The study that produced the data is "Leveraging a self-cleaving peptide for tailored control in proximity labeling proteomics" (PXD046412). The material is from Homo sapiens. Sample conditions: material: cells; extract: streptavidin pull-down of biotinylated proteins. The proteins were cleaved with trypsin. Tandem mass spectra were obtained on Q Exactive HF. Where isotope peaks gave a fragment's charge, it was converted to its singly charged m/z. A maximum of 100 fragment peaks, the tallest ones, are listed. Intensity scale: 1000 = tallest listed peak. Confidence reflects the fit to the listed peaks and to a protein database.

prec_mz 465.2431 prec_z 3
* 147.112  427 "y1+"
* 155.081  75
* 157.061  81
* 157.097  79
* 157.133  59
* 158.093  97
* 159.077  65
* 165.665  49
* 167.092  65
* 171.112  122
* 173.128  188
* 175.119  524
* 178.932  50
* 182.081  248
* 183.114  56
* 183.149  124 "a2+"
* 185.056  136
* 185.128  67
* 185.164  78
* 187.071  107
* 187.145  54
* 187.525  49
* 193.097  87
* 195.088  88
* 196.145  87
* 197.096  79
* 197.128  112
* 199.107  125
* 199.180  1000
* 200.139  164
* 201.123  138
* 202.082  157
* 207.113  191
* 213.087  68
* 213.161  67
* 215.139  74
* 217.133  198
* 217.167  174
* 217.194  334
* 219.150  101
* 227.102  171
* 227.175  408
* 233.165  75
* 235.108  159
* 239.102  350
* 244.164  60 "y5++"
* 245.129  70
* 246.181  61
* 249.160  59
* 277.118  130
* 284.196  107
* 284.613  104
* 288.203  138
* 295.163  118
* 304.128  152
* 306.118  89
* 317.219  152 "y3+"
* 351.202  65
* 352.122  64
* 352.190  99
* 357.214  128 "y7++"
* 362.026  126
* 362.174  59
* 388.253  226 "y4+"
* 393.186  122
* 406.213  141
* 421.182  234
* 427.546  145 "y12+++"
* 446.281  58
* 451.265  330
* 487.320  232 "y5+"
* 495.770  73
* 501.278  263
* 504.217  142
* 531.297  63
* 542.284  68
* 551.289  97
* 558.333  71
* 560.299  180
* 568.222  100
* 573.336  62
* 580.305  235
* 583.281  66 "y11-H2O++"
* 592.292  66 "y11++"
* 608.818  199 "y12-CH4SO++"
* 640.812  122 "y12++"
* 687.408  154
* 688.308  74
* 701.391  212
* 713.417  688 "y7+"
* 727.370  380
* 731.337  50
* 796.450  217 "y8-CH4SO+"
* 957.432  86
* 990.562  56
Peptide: LPEGHM[+15.9949]PEVAGLK (very strong, 99%)
Chemical formula: C61H100N16O19S
Theoretical neutral mass: 1392.7071 Da
Matched intensity: 20%
Species: Homo sapiens
Residues the ladder does not order: E3-M6, P7-E8, G11-L12